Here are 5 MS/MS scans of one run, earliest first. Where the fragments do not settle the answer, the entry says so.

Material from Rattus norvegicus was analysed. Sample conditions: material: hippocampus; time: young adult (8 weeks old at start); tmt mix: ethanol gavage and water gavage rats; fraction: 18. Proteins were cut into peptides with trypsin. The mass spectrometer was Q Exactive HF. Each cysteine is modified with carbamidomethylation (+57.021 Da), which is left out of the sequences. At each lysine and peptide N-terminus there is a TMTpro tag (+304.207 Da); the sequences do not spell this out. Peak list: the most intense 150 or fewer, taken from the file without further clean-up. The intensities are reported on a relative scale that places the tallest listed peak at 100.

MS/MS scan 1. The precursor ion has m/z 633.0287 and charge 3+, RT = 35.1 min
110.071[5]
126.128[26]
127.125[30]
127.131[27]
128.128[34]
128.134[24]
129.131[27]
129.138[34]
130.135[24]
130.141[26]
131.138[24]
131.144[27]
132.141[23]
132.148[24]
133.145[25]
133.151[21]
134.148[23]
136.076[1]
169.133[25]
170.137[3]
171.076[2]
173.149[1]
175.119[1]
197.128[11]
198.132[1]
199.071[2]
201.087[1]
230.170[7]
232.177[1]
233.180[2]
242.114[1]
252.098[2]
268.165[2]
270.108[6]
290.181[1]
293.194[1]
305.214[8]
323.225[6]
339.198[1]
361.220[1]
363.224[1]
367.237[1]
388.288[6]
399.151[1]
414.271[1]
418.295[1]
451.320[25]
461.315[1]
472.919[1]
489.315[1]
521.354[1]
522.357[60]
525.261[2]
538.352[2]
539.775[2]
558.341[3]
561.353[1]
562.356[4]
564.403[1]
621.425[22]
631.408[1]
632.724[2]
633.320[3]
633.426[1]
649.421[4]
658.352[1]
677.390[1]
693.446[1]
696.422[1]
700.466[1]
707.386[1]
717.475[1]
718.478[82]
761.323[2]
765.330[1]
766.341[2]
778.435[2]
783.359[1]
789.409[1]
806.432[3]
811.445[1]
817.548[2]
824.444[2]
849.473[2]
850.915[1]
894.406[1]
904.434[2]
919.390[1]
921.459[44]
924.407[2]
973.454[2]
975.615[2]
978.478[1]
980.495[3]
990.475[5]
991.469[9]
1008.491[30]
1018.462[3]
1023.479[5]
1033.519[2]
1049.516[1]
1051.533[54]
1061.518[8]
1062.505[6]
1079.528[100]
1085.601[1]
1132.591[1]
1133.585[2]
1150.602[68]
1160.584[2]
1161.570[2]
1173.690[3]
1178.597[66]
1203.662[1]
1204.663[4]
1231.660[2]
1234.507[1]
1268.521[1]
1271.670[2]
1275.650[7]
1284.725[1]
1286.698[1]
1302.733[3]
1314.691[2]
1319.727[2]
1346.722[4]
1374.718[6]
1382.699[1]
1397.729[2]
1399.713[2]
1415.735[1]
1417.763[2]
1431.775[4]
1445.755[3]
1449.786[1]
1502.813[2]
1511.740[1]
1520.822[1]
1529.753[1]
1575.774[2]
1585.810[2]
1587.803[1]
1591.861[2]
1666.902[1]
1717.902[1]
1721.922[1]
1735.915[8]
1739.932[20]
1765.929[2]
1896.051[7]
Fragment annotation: 451.32 y(1), 522.36 y(2), 621.43 y(3), 718.48 y(4), 817.55 y(5), 975.62 y(7), 461.32 b(1), 677.39 b(3), 339.20 b(3)(2+), 806.43 b(4), 921.46 b(5), 1008.49 b(6), 1079.53 b(7), 1178.60 b(8), 1275.65 b(9), 1374.72 b(10), 1445.76 b(11), 700.47 y(4)-18, 789.41 b(4)-17, 904.43 b(5)-17, 990.48 b(6)-18, 991.47 b(6)-17, 1061.52 b(7)-18, 1062.51 b(7)-17, 1160.58 b(8)-18, 1161.57 b(8)-17, 778.44 a(4), 980.50 a(6), 1051.53 a(7), 1150.60 a(8), 1346.72 a(10), 1417.76 a(11), 169.13 internal-VP-28, 197.13 internal-VP, 268.17 internal-AVP, 305.21 intact tag, 126.13 reporter, 127.13 reporter, 127.13 reporter, 128.13 reporter, 128.13 reporter, 129.13 reporter, 129.14 reporter, 130.14 reporter, 130.14 reporter, 131.14 reporter, 131.14 reporter, 132.14 reporter, 132.15 reporter, 133.15 reporter, 133.15 reporter, 134.15 reporter, 170.14 internal-VP-28 isotope, 198.13 internal-VP isotope
Leading candidate: RSEEDSAVPVAK as its M+1 isotope
Probability correct: 0.99
Taxon: Rattus norvegicus

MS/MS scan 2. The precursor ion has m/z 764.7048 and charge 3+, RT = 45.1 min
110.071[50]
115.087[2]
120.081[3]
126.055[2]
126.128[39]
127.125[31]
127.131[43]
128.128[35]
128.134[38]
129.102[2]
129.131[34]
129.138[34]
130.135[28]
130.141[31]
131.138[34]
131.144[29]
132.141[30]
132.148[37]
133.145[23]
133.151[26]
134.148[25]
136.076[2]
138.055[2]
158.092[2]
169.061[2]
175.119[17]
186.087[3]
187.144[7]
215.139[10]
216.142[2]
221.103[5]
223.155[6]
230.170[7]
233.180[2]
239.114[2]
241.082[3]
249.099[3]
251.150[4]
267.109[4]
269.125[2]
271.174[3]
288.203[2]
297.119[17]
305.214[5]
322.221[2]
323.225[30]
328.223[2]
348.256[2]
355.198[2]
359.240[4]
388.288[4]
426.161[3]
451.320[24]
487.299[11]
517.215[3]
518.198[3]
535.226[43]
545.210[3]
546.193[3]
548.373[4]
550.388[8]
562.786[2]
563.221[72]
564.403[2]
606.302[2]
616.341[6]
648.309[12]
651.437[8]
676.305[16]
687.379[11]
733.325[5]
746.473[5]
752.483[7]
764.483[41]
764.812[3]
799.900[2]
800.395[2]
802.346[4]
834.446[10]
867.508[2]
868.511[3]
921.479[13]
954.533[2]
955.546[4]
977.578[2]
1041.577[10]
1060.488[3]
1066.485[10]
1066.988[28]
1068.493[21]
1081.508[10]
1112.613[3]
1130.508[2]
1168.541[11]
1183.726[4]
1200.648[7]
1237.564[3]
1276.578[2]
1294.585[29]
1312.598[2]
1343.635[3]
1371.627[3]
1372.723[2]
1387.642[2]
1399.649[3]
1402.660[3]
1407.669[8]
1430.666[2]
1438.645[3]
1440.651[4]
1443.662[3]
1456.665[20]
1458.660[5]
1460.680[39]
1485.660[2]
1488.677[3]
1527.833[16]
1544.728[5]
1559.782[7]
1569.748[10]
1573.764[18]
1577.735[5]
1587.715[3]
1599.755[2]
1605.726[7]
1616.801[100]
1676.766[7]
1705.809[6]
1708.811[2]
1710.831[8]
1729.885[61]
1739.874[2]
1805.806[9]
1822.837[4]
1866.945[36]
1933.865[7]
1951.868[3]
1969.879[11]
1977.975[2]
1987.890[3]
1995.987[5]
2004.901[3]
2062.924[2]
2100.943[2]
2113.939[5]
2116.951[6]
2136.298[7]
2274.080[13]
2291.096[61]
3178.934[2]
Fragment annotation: 175.12 y(1), 288.20 y(2), 359.24 y(3), 487.30 y(4), 616.34 y(5), 687.38 y(6), 834.45 y(7), 921.48 y(8), 1081.51 y(9), 1168.54 y(10), 1312.60 y(12), 562.79 b(8)(2+), 606.30 b(9)(2+), 1371.63 b(10), 1458.66 b(11), 1605.73 b(12), 1676.77 b(13), 1805.81 b(14), 1933.87 b(15), 2004.90 b(16), 158.09 y(1)-17, 271.17 y(2)-17, 1237.56 y(11)-18, 1294.59 y(12)-18, 1407.67 y(13)-18, 1544.73 y(14)-18, 1440.65 b(11)-18, 1587.72 b(12)-18, 1987.89 b(16)-17, 2100.94 b(17)-17, 1343.64 a(10), 1430.67 a(11), 1577.74 a(12), 110.07 immonium H, 120.08 immonium F, 305.21 intact tag, 126.13 reporter, 127.13 reporter, 127.13 reporter, 128.13 reporter, 128.13 reporter, 129.13 reporter, 129.14 reporter, 130.14 reporter, 130.14 reporter, 131.14 reporter, 131.14 reporter, 132.14 reporter, 132.15 reporter, 133.15 reporter, 133.15 reporter, 134.15 reporter
Leading candidate: Q[Ammonia-loss]GQEHIGSSCSFAEQALR
Probability correct: 0.35
Also possible: QGQ[Ammonia-loss]EHIGSSCSFAEQALR - 0.35

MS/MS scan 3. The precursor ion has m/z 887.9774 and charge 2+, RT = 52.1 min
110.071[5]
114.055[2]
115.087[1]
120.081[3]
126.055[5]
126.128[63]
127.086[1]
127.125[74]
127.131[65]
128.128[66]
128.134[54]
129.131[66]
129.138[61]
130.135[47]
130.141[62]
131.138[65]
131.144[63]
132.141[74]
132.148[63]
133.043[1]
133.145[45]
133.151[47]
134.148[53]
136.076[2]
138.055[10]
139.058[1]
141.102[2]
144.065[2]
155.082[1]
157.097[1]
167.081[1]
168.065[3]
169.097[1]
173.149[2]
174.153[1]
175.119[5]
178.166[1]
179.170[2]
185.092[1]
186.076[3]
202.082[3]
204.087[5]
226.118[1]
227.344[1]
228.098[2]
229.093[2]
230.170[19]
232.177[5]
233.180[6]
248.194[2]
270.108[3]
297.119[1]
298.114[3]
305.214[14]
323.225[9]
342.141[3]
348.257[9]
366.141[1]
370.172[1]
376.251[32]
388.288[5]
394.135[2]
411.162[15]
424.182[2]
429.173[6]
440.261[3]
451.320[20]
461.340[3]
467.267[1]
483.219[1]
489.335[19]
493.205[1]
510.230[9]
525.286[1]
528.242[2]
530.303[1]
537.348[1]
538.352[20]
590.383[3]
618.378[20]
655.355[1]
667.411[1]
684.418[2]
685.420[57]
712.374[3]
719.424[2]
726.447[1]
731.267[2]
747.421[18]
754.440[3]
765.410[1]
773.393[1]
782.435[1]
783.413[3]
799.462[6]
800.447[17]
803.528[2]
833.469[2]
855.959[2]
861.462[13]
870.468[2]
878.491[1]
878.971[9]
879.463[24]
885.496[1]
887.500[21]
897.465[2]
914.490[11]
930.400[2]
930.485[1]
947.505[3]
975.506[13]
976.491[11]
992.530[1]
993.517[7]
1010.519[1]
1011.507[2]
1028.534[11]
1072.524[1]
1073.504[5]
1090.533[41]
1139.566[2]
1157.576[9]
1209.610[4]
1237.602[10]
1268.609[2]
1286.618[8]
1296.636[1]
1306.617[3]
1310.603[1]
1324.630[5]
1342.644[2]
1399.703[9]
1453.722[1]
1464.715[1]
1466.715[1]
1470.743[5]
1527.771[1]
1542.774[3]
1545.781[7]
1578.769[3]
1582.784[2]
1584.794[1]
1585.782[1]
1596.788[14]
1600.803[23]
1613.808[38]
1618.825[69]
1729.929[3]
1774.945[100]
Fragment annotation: 451.32 y(1), 538.35 y(2), 685.42 y(3), 800.45 y(4), 914.49 y(5), 1028.53 y(6), 1157.58 y(7), 1286.62 y(8), 1399.70 y(9), 376.25 b(1), 489.34 b(2), 618.38 b(3), 747.42 b(4), 861.46 b(5), 975.51 b(6), 1090.53 b(7), 1237.60 b(8), 1324.63 b(9), 667.41 y(3)-18, 782.44 y(4)-18, 783.41 y(4)-17, 897.47 y(5)-17, 1010.52 y(6)-18, 1011.51 y(6)-17, 1139.57 y(7)-18, 1268.61 y(8)-18, 1072.52 b(7)-18, 1073.50 b(7)-17, 1306.62 b(9)-18, 348.26 a(1), 461.34 a(2), 590.38 a(3), 719.42 a(4), 833.47 a(5), 947.51 a(6), 1209.61 a(8), 1296.64 a(9), 878.97 precursor-18(2+), 879.46 precursor-17(2+), 1774.95 precursor, 229.09 internal-NN, 120.08 immonium F, 305.21 intact tag, 126.13 reporter, 127.13 reporter, 127.13 reporter, 128.13 reporter, 128.13 reporter, 129.13 reporter, 129.14 reporter, 130.14 reporter, 130.14 reporter, 131.14 reporter, 131.14 reporter, 132.14 reporter, 132.15 reporter, 133.15 reporter, 133.15 reporter, 134.15 reporter
Leading candidate: AIEENNN[Deamidated]FSK
Probability correct: 0.90

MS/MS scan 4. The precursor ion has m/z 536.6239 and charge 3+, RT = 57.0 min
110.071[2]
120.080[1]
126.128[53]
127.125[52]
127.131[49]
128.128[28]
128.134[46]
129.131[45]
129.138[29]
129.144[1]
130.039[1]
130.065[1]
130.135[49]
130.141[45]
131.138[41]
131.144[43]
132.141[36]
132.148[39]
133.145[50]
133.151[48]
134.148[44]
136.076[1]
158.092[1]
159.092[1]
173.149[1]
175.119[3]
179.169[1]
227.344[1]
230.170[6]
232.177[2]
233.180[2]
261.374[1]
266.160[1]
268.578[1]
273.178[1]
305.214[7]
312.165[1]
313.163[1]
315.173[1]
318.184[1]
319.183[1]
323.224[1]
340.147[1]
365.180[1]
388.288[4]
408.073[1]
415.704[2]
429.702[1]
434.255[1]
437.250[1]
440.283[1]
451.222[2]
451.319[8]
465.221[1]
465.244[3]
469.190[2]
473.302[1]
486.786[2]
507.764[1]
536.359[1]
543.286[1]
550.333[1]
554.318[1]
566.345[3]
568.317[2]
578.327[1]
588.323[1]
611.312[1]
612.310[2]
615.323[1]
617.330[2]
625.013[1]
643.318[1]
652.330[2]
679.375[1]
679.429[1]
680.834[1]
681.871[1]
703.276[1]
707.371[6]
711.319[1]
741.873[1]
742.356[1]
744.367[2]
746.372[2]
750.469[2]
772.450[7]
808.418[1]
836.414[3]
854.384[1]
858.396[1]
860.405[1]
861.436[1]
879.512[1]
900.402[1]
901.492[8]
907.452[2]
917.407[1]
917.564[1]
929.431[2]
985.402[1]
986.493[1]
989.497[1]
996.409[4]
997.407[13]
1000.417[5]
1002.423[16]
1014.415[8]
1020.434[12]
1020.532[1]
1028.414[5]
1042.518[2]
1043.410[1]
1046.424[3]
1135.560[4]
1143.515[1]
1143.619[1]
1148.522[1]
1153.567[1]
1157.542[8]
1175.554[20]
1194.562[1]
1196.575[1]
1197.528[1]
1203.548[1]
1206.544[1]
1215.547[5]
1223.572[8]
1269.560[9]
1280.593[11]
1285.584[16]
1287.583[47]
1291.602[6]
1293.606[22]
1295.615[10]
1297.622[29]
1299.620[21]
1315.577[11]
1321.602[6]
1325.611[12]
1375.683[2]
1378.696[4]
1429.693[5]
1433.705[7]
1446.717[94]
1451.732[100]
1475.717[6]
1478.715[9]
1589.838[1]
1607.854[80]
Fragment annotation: 451.32 y(1), 566.35 y(2), 679.43 y(3), 750.47 y(4), 901.49 y(5), 1143.62 y(7), 465.24 b(1), 578.33 b(2), 707.37 b(3), 858.40 b(4), 929.43 b(5), 1042.52 b(6), 1157.54 b(7), 437.25 a(1), 550.33 a(2), 679.38 a(3), 1607.85 precursor, 305.21 intact tag, 126.13 reporter, 127.13 reporter, 127.13 reporter, 128.13 reporter, 128.13 reporter, 129.13 reporter, 129.14 reporter, 129.14 reporter, 130.14 reporter, 130.14 reporter, 131.14 reporter, 131.14 reporter, 132.14 reporter, 132.15 reporter, 133.15 reporter, 133.15 reporter, 134.15 reporter
Leading candidate: CIEEAIDK with a sodium ion in place of a proton (+21.982 Da) (unlocalised)
Probability correct: 0.40

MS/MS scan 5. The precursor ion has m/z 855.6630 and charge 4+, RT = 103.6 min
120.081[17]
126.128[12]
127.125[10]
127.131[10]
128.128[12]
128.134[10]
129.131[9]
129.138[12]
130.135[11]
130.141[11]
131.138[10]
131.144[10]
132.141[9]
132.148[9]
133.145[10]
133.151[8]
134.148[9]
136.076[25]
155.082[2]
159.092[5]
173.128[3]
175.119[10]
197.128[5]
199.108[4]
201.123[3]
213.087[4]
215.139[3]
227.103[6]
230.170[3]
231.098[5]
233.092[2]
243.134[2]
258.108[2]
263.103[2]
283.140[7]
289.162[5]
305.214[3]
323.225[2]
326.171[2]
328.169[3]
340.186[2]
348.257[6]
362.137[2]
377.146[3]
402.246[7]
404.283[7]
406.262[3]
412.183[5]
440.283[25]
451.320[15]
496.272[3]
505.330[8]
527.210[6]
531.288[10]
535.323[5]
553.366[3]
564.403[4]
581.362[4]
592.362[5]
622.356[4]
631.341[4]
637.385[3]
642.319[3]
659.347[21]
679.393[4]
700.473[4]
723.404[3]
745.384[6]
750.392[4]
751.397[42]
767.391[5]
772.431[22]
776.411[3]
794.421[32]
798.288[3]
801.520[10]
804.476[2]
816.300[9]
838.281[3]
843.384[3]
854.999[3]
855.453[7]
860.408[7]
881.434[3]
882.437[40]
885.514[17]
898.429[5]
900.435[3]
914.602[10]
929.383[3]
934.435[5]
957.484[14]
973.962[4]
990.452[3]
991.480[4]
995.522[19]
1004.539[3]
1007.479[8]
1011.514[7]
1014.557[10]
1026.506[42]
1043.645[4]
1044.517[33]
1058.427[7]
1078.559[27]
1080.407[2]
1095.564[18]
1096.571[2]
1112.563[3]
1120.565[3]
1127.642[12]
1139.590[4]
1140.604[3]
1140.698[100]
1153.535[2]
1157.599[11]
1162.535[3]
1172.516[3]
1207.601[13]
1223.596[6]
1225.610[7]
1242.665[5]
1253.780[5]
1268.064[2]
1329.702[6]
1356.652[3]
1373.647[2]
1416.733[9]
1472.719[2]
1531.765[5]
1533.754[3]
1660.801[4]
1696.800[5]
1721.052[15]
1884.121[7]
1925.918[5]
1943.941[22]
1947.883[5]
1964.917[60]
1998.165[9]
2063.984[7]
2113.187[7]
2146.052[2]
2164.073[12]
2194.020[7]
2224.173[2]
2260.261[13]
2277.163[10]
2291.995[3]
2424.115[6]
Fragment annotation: 175.12 y(1), 289.16 y(2), 402.25 y(3), 531.29 y(4), 659.35 y(5), 772.43 y(6), 885.51 y(7), 1014.56 y(8), 1127.64 y(9), 1242.67 y(10), 1329.70 y(11), 1416.73 y(12), 1531.77 y(13), 934.44 y(16)(2+), 1964.92 y(17), 2063.98 y(18), 1162.54 y(20)(2+), 404.28 b(1), 535.32 b(2), 622.36 b(3), 751.40 b(4), 882.44 b(5), 995.52 b(6), 1225.61 b(8), 1356.65 b(9), 642.32 y(5)-17, 1947.88 y(17)-17, 973.96 y(17)-18(2+), 1153.54 y(20)-18(2+), 1078.56 b(7)-18, 1207.60 b(8)-18, 723.40 a(4), 283.14 internal-PGQ, 328.17 internal-MVP, 362.14 internal-TEM, 305.21 intact tag, 126.13 reporter, 127.13 reporter, 127.13 reporter, 128.13 reporter, 128.13 reporter, 129.13 reporter, 129.14 reporter, 130.14 reporter, 130.14 reporter, 131.14 reporter, 131.14 reporter, 132.14 reporter, 132.15 reporter, 133.15 reporter, 133.15 reporter, 134.15 reporter
Leading candidate: VMSEMLTEMVPGQEDSSDLELLQELNR, carrying a sodium ion in place of a proton (+21.982 Da) at an undetermined site
Probability correct: 0.90